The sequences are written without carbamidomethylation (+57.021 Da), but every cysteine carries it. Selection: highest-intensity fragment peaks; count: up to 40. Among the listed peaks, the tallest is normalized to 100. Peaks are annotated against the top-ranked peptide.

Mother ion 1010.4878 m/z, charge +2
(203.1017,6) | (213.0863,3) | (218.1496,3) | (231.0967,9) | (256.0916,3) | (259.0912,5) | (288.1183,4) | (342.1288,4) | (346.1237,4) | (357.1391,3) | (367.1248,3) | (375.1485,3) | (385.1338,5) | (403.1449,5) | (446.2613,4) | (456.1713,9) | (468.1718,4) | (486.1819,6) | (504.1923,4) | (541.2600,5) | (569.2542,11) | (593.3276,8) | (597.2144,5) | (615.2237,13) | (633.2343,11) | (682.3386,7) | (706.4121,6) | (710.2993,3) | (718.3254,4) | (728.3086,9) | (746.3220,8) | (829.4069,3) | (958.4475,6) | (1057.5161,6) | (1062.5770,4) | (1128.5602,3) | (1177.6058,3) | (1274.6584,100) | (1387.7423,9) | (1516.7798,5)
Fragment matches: y(2) +AK 218.1496, y(4) +EV 446.2613, y(5) +F 593.3276, y(6) +L 706.4121, y(9) +ENI 1062.5770, y(10) +D 1177.6058, y(11) +P 1274.6584, y(12) +I 1387.7423, y(13) +E 1516.7798, b(2) +TE 231.0967, b(3) +G 288.1183, b(4) +S 375.1485, b(5) +E 504.1923, b(6) +E 633.2343, b(7) +I 746.3220, b(2)-H2O 213.0863, b(4)-H2O 357.1391, b(5)-H2O 486.1819, b(6)-H2O 615.2237, b(7)-H2O 728.3086, a(2) 203.1017, a(7) 718.3254, internal EE 259.0912, internal PDE 342.1288, internal SEE 346.1237, internal EGSE 403.1449, internal PDEN 456.1713, internal PDENI 569.2542, internal PDENIL 682.3386
ID: TEGSEEIPDENILFEVAK
Conf.: 99%
Lower-ranked matches: nothing close
Monoisotopic mass: 2018.9684 Da
Error: -3.7 ppm
Bonds covered: 12 of 17
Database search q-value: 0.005
Organism: Methanococcus maripaludis

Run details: Sample from Methanococcus maripaludis. Proteins were cut into peptides with trypsin. These spectra were measured on Orbitrap Fusion Lumos.